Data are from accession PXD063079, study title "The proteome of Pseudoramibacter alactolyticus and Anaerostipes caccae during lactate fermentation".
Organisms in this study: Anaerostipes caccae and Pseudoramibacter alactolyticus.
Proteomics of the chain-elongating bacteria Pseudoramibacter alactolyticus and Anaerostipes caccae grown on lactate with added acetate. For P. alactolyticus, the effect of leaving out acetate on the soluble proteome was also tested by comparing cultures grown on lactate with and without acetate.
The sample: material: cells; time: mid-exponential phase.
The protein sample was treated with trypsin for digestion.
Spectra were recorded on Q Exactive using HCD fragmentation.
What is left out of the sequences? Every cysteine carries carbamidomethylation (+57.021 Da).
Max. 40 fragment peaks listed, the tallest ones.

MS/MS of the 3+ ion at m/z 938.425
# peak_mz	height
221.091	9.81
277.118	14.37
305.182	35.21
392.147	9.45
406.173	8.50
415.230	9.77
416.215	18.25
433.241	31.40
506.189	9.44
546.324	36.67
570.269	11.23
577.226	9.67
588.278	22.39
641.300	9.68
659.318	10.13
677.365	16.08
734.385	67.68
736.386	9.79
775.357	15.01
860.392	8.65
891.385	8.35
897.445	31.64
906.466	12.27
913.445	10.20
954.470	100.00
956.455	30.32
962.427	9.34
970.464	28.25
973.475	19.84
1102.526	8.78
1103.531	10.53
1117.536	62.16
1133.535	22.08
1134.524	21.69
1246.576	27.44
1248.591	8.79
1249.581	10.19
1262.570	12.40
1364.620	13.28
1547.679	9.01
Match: GQGPTFANSLFEDNAEYGYGM[+15.9949]LQGTK at M+2
How sure: 98%
Calculated mass: 2810.2494 Da
Bond coverage: 13 of 25
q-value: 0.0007
Protein: Pyruvate:ferredoxin oxidoreductase (nifJ, E6MEU9)
Position in protein: 865-890
Observed mass: 2812.253 Da (M+2 peak)
Peaks accounted for: 221.091 internal YG | 277.118 internal FE | 305.182 y3 | 392.147 internal FED | 415.230 y4-H2O | 416.215 y4-NH3 | 433.241 y4 | 506.189 internal FEDN | 546.324 y5 | 570.269 b6-H2O | 588.278 b6 | 641.300 b7-H2O | 659.318 b7 | 860.392 b9 | 906.466 y9-CH4SO | 913.445 y8 | 956.455 b10-NH3 | 970.464 y9 | 973.475 b10 | 1102.526 b11-H2O | 1103.531 b11-H2O 13C | 1133.535 y10 | 1249.581 b12 | 1262.570 y11 | 1364.620 b13